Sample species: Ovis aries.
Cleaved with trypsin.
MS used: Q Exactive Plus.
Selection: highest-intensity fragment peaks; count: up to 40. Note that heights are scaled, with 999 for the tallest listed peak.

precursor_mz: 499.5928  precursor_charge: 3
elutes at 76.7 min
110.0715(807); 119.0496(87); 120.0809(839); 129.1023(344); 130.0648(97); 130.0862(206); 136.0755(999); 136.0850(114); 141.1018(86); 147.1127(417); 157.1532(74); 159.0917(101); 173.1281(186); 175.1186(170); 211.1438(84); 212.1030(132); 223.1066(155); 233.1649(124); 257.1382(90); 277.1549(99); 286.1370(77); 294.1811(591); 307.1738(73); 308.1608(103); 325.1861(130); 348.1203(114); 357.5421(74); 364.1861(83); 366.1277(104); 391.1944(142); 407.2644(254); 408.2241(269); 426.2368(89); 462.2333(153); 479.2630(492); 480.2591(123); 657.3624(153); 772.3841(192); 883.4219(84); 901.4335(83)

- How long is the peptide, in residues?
  It contains 13 residues.

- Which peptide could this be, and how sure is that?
  NPLTAVEDSYLFK
Certainty: high
Alternative assignments: nothing close

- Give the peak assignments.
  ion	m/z
y(1)	147.11
y(2)	294.18
y(3)	407.26
y(5)	657.36
y(6)	772.38
y(7)	901.43
b(2)	212.10
b(3)	325.19
b(4)	426.24
y(1)-H2O	129.10
y(1)-NH3	130.09
y(2)-NH3	277.15
y(7)-H2O	883.42
b(3)-H2O	307.17
b(3)-NH3	308.16
b(4)-H2O	408.22
b(5)-H2O	479.26
int. PL	211.14
int. DSY-H2O	348.12
int. SYL	364.19
int. DSY	366.13
immonium F	120.08
immonium Y	136.08

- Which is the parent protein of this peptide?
  Uncharacterized protein (LOC101120000, A0AC11D5U1), residues 1799 to 1811.

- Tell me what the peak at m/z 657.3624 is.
  Peak at m/z 657.3624, assigned y(5): the last 5 residues (SYLFK), charge 1+.

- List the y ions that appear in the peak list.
  y1, y2, y3, y5, y6 and y7.